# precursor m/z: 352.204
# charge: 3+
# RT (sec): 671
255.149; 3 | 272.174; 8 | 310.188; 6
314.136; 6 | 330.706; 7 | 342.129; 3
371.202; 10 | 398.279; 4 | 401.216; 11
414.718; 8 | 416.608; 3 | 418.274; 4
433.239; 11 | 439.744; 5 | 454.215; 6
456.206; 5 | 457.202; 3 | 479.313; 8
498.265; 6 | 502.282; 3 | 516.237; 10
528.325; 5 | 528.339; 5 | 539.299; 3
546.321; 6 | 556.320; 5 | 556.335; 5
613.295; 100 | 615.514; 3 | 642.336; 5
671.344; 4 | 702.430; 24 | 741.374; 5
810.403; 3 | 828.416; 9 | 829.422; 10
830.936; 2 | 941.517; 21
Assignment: ILSKPDEPR, probability 99%
PTMs: none | Calculated mass: 1053.5819 Da | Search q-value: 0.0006 | Protein match: Prohibitin (CHLRE_12g519350v5, A8J633) | Position in protein: 102-110 | Taxon: Chlamydomonas reinhardtii | Stretches of unproven order: P8-R9
Peak annotations:
y2-NH3 255.149
y2 272.174
internal PDE 342.129
y6^2 371.202
y3 401.216
y7^2 414.718
y4 516.237
y5 613.295
y7-H2O 810.403
y7 828.416
y8 941.517

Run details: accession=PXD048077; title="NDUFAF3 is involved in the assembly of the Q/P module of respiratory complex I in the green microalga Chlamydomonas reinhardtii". The sample originates from Chlamydomonas reinhardtii. The peptides come from proteins digested with trypsin. Acquisition was done on Q Exactive.